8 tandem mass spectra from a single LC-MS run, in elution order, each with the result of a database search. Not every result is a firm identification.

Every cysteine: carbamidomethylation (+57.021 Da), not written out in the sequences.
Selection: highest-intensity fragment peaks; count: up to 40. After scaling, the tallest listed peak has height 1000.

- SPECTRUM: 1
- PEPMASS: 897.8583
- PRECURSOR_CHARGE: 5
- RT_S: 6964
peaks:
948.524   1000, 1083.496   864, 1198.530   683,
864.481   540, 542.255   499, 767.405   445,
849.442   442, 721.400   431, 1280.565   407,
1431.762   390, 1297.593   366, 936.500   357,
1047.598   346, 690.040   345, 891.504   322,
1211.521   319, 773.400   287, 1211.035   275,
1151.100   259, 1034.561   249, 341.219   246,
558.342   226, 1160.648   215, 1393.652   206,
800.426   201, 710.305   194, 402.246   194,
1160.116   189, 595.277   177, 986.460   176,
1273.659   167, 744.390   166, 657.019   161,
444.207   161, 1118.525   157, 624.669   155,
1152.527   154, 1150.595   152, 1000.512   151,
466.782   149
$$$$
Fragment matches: 402.246 [y3+ +LNR], 721.400 [y6+ +YGV], 891.504 [y8+ +GI], 948.524 [y9+ +G], 1047.598 [y10+ +V], 1431.762 [y14+]
Best match: [+43.0058]-RVLYACM[+15.9949]LTAKPCLLEPVYSVEIQCPESAVGGIYGVLNR
Reliability: 15%
Alternatives: RVLYACM[+15.9949]LTAK[+43.0058]PCLLEPVYSVEIQCPESAVGGIYGVLNR, 15%
Localization is not certain.

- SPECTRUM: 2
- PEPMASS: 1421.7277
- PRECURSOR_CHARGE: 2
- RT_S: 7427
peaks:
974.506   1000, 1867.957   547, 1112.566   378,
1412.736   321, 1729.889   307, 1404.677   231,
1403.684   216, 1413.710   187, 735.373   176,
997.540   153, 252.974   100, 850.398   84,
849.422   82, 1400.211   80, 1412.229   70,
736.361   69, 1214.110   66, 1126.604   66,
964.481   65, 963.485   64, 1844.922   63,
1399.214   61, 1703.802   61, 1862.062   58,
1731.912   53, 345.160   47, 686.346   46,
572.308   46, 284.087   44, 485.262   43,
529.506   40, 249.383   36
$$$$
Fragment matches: 974.506 [y8+], 1729.889 [y15+], 1844.922 [y16+ +D], 997.540 [b10+], 1112.566 [b11+ +D], 735.373 [b14++ +QTQ], 1867.957 [b18+], 1412.229 [prec-H2O++], 1412.736 [prec-NH3++]
Best match: AIGNIVTGRDDQTQAVIDTGALFYFR selected as M+1
Reliability: 60%

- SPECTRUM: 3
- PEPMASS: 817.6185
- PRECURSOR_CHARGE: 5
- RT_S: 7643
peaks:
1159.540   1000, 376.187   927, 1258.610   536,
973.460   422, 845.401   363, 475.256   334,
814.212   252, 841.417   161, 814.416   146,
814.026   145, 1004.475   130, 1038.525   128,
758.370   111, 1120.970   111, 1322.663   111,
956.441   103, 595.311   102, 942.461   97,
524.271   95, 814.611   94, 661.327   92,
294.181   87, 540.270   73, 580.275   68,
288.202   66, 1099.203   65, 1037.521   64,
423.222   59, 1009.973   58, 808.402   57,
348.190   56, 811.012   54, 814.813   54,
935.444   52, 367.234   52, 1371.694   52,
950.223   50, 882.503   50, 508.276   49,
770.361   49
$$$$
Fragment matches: 288.202 [y2+ +LR], 841.417 [y6+], 942.461 [y7+ +T], 540.270 [y8++ +H], 758.370 [y11++ +IWH], 1009.973 [y15++], 935.444 [y22+++], 882.503 [b16++]
Best match: GILSLRYPIEHGIVTNWDDMEKIWHHTFYNELR selected as M+1
Reliability: 85%
Chemical formula: C188H276N50O51S | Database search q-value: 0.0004 | Organism: Nematostella vectensis | Residues the ladder does not order: G1-H11, G12-N16, W17-D18, D19-K22, I23-H25, F28-E31, L32-R33

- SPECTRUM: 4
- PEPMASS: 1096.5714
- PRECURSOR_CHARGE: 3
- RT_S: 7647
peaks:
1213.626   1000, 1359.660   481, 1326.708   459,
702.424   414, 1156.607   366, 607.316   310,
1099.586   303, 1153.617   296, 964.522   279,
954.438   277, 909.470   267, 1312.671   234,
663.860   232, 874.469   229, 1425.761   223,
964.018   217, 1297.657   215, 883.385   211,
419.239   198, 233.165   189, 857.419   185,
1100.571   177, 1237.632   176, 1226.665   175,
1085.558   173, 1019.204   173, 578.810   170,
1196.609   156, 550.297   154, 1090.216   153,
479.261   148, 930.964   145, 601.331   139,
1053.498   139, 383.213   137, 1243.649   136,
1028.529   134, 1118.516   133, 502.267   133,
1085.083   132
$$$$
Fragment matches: 702.424 [y7+], 874.469 [y9+ +GD], 1099.586 [y11+ +PQ], 550.297 [y11++], 1156.607 [y12+ +G], 578.810 [y12++], 1213.626 [y13+ +G], 607.316 [y13++], 1326.708 [y14+ +I], 663.860 [y14++], 1425.761 [y15+ +V], 964.018 [y20++], 1226.665 [y24++], 1118.516 [b9+], 1359.660 [b11+ +LQ], 857.419 [b15++], 930.964 [b16++ +F], 1196.609 [y13-NH3+], 1028.529 [b18-NH3++], 1085.558 [b20-NH3++], 233.165 [a2+], 1090.216 [prec-NH3+++], 502.267 [int PSGLF], 601.331 [int PSGLFV], 964.522 [y20++ isotope]
Best match: FLDEDTIFHLQPSGLFVIGGPQGDAGLTGRK selected as M+2
Reliability: 90%
Chemical formula: C149H229N39O45 | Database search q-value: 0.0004 | Organism: Nematostella vectensis | Residues the ladder does not order: F1-I7, F8-H9, L10-Q11, P12-L15, P21-Q22, G23-D24, A25-K31

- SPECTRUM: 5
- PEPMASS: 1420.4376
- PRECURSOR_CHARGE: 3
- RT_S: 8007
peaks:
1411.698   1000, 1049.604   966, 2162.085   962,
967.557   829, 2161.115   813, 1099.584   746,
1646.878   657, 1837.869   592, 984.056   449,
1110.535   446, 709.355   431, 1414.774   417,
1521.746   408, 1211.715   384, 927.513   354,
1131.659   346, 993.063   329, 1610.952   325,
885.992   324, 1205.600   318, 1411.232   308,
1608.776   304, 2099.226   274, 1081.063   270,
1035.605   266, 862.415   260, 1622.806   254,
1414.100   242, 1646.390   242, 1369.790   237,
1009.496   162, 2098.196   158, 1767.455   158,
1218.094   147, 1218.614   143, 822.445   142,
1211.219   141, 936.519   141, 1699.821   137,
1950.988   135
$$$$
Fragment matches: 862.415 [y7+], 1009.496 [y8+ +F], 1110.535 [y9+ +T], 1521.746 [y13+], 1622.806 [y14+ +T], 1837.869 [y16+ +SQ], 1950.988 [y17+ +L], 2161.115 [y19+ +PL], 1081.063 [y19++], 1646.390 [y31++], 967.557 [b9+], 885.992 [b18++], 936.519 [b19++ +T], 993.063 [b20++ +I], 2098.196 [b21+ +L], 1049.604 [b21++], 1211.219 [b24++ +PLL], 709.355 [b7-NH3+], 927.513 [b19-H2O++], 984.056 [b20-H2O++], 1414.100 [prec-H2O+++], 1211.715 [b24++ isotope], 1646.878 [y31++ isotope]
Best match: GLDVNNIKIPVIGGHSGVTILPLLSQTTPNVTFTQDELEK selected as M+1
Reliability: 90%
Chemical formula: C190H313N49O61 | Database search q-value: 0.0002 | Organism: Nematostella vectensis | Residues the ladder does not order: G1-I9, P10-V18, P22-L23, S25-Q26, T28-V31, T34-K40

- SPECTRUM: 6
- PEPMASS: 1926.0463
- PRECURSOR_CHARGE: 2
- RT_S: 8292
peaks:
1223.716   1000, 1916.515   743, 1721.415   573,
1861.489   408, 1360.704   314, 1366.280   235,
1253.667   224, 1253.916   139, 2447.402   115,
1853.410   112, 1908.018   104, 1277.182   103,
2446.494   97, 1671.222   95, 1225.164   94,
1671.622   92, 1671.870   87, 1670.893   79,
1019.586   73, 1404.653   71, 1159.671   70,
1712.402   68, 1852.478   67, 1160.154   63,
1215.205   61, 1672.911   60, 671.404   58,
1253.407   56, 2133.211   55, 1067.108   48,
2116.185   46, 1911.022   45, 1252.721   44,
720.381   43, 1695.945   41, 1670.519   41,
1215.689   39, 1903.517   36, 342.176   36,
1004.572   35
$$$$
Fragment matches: 2133.211 [y19+], 1067.108 [y19++], 1223.716 [y22++ +SIL], 1366.280 [y25++ +GLD], 1404.653 [b14+], 1721.415 [b33++], 1852.478 [b35++ +VY], 2116.185 [y19-NH3+], 1215.205 [y22-NH3++], 1712.402 [b33-H2O++], 1916.515 [prec-H2O++]
Best match: EANASGVTLFEGLDSILPPSRPSGLPLRLPLQDVYK selected as M+1
Reliability: 60%

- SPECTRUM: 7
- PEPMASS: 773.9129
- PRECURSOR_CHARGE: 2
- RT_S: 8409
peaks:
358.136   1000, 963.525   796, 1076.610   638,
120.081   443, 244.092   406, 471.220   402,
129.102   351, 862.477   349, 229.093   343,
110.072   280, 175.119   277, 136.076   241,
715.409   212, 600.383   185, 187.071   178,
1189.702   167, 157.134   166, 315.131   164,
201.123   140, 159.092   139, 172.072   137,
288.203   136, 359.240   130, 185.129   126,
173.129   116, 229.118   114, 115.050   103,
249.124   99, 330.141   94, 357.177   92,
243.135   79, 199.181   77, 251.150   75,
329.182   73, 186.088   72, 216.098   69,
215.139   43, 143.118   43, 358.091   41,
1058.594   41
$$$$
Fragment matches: 175.119 [y1+ +R], 288.203 [y2+ +L], 359.240 [y3+ +A], 600.383 [y5+ +QL], 715.409 [y6+ +D], 862.477 [y7+ +F], 963.525 [y8+ +T], 1076.610 [y9+ +L], 1189.702 [y10+ +I], 115.050 [b1+ +[+43.0058]-A], 172.072 [b2+ +G], 229.093 [b3+ +G], 358.136 [b4+ +E], 471.220 [b5+ +I], 1058.594 [y9-H2O+], 330.141 [a4+], 157.134 [int LA-CO], 185.129 [int LA], 187.071 [int GE], 215.139 [int LT], 216.098 [int DQ-CO], 243.135 [int EI], 244.092 [int DQ], 249.124 [int TF], 357.177 [int DQL], 120.081 [F immonium]
Best match: [+43.0058]-AGGEILTFDQLALR
Reliability: 90%
Chemical formula: C68H111N19O22 | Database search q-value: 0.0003 | Organism: Nematostella vectensis | Residues the ladder does not order: Q10-L11

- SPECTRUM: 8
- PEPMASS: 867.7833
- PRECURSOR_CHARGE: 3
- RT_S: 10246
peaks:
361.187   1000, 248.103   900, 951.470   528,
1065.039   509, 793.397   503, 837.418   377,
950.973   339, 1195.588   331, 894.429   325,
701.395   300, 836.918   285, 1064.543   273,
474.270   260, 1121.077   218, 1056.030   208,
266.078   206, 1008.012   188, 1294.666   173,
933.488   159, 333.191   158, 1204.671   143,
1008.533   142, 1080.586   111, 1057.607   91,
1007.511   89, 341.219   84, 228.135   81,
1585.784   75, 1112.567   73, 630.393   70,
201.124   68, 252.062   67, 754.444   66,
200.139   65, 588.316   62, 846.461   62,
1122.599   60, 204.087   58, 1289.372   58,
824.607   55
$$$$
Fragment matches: 630.393 [y6+], 846.461 [y8+ +SE], 933.488 [y9+ +S], 1080.586 [y10+ +F], 1195.588 [y11+ +D], 1294.666 [y12+ +V], 1585.784 [y15+ +PGH], 793.397 [y15++], 836.918 [y16++ +S], 894.429 [y17++ +D], 950.973 [y18++ +I], 1007.511 [y19++ +L], 1064.543 [y20++ +N], 1121.077 [y21++ +I], 248.103 [b2+ +[+43.0058]-GF], 361.187 [b3+ +L], 474.270 [b4+ +I], 588.316 [b5+ +N], 701.395 [b6+ +L], 1056.030 [y20-NH3++], 1112.567 [y21-NH3++], 333.191 [a3+], 200.139 [int IN-CO], 201.124 [int VT], 228.135 [int IN], 341.219 [int LIN], 837.418 [y16++ isotope], 951.470 [y18++ isotope], 1008.012 [y19++ isotope], 1065.039 [y20++ isotope]
Best match: [+43.0058]-GFLINLIDSPGHVDFSSEVTAALR
Reliability: 90%
Chemical formula: C116H181N31O37 | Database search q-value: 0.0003 | Organism: Nematostella vectensis | Residues the ladder does not order: G1-F2, P10-H12, S17-E18, V19-R24

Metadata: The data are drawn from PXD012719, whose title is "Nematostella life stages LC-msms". The sample originates from Nematostella vectensis. The proteins had been digested by trypsin. For these measurements the instrument was Q Exactive and fragmentation was done by HCD.